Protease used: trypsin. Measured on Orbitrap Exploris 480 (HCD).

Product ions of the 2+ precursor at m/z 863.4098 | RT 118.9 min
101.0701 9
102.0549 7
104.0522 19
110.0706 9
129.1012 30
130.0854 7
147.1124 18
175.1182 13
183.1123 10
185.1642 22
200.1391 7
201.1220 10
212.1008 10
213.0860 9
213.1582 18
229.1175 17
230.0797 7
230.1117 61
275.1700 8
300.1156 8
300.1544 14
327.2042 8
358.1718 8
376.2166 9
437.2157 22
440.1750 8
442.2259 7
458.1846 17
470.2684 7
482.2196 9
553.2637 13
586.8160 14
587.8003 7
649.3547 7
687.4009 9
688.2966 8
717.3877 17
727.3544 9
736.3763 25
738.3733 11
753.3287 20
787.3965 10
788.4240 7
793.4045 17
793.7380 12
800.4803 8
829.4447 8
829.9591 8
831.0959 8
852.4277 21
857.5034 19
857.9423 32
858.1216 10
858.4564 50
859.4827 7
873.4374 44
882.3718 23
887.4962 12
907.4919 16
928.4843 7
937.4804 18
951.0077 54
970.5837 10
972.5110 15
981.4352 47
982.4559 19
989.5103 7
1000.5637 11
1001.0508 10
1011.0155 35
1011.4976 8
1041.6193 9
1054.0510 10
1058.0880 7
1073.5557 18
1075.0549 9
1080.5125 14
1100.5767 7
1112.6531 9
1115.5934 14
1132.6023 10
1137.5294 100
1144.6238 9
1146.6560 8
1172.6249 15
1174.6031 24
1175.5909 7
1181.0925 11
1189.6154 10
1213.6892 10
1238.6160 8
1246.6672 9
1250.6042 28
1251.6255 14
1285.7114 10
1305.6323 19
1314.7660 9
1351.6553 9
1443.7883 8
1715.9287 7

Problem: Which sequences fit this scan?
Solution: GTDTTIGVVEGMQFDR
Probability correct: 0.99

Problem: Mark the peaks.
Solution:
mz,ion
101.07,imm Q
102.05,imm E
104.05,imm M
175.12,y1
437.22,y3
458.18,b5-H2O
482.22,y8-H2O^2
727.35,b8-H2O
753.33,y6
882.37,y7
981.44,y8
1080.51,y9
1137.53,y10
1250.60,y11
1351.66,y12
Likely co-fragmented peptide: VLNDKFGILDGLMTTVHSTTATQK (3+), giving y1 147.11, b2 213.16, y2 275.17, y3 376.22, b4 442.23, b6 717.39, y7 736.38, y8 873.44, b8 887.50, y9 972.51, y10 1073.56, b11 1172.62, y11 1174.60, b12 1285.71, y12 1305.63